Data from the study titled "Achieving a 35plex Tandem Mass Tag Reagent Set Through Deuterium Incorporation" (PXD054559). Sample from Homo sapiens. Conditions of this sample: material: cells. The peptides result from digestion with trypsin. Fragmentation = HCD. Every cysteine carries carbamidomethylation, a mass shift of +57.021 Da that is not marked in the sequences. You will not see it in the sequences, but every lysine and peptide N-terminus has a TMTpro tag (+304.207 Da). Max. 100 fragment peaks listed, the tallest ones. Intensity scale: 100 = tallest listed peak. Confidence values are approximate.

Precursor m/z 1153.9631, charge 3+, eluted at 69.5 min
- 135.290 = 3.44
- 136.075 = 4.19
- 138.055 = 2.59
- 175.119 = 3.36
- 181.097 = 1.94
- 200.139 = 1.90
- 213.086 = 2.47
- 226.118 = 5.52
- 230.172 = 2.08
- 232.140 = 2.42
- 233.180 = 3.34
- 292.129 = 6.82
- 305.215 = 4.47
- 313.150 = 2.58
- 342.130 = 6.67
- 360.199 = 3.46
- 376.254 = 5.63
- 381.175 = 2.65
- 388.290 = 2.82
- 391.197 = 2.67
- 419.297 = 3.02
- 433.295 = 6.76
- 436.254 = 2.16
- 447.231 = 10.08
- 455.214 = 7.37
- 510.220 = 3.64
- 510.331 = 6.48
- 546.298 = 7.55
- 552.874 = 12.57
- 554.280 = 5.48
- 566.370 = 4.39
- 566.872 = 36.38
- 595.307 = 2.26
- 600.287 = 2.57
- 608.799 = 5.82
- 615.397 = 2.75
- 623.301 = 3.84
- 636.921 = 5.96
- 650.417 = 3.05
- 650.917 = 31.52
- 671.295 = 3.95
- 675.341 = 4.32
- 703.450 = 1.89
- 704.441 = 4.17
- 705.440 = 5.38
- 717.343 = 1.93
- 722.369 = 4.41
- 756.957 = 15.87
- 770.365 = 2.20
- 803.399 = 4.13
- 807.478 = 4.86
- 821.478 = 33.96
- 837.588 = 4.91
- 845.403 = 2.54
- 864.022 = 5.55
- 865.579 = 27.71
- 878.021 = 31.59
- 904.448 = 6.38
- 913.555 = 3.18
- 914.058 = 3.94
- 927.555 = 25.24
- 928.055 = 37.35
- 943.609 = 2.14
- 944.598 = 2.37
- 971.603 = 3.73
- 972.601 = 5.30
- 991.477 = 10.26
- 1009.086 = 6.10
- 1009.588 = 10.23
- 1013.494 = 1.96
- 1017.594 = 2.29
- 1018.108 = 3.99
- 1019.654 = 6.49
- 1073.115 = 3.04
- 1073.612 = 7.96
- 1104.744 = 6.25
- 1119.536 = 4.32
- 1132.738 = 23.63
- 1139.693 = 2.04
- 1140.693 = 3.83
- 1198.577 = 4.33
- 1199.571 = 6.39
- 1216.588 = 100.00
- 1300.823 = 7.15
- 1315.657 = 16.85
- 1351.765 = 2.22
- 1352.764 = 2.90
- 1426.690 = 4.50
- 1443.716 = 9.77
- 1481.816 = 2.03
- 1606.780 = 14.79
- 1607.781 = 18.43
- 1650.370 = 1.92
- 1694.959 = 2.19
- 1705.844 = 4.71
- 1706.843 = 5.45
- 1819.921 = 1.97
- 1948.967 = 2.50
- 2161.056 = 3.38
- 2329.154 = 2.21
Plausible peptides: {"AGKPGLPAPDELVYQVPQSTQEVSGAGR": 0.99}
Theoretical neutral mass: 3458.8655 Da; Share of listed intensity explained: 82%; Cleavages seen: 23 of 27; Source protein: Discoidin, CUB and LCCL domain-containing protein 2 (DCBLD2, Q96PD2); Protein positions: 737-764; Species: Homo sapiens
Peak identities:
175.119 y1
232.140 y2
360.199 y4
447.231 y5
546.298 y6
675.341 y7
803.399 y8
904.448 y9
991.477 y10
1119.536 y11
1216.588 y12
608.799 y12++
1315.657 y13
1443.716 y14
722.369 y14++
1606.780 y15
1705.844 y16
376.254 b1
865.579 b3
433.295 b3++
1019.654 b5
510.331 b5++
1132.738 b6
566.872 b6++
615.397 b7++
1300.823 b8
650.917 b8++
756.957 b10++
821.478 b11++
878.021 b12++
927.555 b13++
1009.086 b14++
1073.115 b15++
1198.577 y12-H2O
1199.571 y12-NH3
600.287 y12-NH3++
1426.690 y14-NH3
837.588 a3
1104.744 a6
213.086 internal PD
226.118 internal PQ
292.129 internal YQ
313.150 internal PQS
342.130 internal PDE
381.175 internal PAPD
391.197 internal VYQ
436.254 internal PGLPA
455.214 internal PDEL
510.220 internal PAPDE
554.280 internal PDELV
623.301 internal PAPDEL
671.295 internal PQSTQE
717.343 internal PDELVY
136.075 imm. Y
305.215 whole tag
928.055 b13++ isotope
1009.588 b14++ isotope
1607.781 y15 isotope
1706.843 y16 isotope